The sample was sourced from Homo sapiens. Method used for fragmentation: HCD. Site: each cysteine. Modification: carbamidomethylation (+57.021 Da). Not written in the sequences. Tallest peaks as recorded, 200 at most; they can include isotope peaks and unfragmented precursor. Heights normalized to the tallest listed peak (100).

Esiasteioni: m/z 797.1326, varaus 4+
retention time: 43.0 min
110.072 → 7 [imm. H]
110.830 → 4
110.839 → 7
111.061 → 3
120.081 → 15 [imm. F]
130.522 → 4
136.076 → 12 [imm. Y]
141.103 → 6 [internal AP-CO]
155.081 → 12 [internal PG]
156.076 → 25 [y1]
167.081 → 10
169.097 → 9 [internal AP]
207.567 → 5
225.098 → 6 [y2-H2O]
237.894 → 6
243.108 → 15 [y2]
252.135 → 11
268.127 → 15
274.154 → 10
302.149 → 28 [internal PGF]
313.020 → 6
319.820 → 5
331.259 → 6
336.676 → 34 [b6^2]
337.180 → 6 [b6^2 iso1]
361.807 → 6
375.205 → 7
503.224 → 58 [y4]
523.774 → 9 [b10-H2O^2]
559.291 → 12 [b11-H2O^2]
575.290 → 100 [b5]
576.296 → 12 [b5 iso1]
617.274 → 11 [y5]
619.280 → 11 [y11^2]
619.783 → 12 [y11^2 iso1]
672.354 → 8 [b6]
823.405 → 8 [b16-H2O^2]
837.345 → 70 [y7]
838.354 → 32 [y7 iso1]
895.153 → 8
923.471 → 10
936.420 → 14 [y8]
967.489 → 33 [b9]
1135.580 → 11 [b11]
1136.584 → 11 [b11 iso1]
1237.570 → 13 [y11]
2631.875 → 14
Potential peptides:
1) RPSYAPPPTPAPATQMPSTPGFVGYNPYSH - 90%
Mods: none
Molecular formula: C146H209N37O42S
Precursor error: -2.0 ppm
Share of listed intensity explained: 82%